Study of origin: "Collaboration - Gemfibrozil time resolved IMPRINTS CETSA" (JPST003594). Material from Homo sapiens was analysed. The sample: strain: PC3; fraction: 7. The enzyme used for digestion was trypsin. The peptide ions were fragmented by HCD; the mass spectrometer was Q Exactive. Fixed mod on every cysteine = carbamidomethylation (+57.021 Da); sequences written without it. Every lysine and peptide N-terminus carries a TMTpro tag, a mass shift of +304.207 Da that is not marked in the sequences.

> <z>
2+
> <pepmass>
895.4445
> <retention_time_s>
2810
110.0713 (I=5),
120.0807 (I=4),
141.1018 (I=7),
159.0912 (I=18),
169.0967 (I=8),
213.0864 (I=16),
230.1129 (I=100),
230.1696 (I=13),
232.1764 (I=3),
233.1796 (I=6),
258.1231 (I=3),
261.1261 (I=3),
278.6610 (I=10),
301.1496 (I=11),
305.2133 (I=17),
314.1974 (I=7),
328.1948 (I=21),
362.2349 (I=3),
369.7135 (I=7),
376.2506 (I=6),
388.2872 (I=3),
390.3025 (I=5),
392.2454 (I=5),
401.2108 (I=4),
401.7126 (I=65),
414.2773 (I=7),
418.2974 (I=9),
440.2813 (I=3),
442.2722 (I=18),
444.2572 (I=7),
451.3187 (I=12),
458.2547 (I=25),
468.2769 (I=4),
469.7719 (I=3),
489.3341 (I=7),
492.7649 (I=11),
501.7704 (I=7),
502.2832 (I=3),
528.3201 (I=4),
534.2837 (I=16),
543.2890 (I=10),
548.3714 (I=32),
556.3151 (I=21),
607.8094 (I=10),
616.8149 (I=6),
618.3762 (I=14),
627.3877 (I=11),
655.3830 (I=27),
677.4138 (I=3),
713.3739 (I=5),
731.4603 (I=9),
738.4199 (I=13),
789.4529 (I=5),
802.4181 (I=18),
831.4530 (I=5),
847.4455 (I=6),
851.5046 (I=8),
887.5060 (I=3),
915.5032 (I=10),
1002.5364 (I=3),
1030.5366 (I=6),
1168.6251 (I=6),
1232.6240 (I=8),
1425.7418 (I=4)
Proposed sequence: HNVM(+15.99)ISTEWAAPN, 99%
Precursor error: -2.5 ppm | Intensity explained: 54% | Bond coverage: 9 of 12 | From protein: Methanethiol oxidase (SELENBP1, Q13228) | Residues: 196-208 | Neutral mass: 1788.874 Da | Termini: one end was not made by the enzyme | Order not fixed by the main ion series: T7-E8, W9-A10, P12-N13
What each peak is:
230.11 → y(2)
655.38 → b(3)
556.32 → b(2)
159.09 → W immonium
442.27 → b(1)
802.42 → b(4)
305.21 → intact tag
213.09 → y(2)-NH3
738.42 → b(4)-CH4SO
492.76 → b(6)-H2O^2
301.15 → y(3)
627.39 → a(3)
607.81 → b(8)-H2O^2
915.50 → b(5)
543.29 → b(7)-H2O^2
1232.62 → b(8)
851.50 → b(5)-CH4SO
169.10 → int(AP)
501.77 → b(6)^2
414.28 → a(1)
141.10 → int(AP-CO)
1168.63 → b(8)-CH4SO
616.81 → b(8)^2
110.07 → H immonium
528.32 → a(2)
1425.74 → b(10)-CH4SO
258.12 → int(WA)
887.51 → a(5)
1002.54 → b(6)
261.13 → int(M(+15.99)I)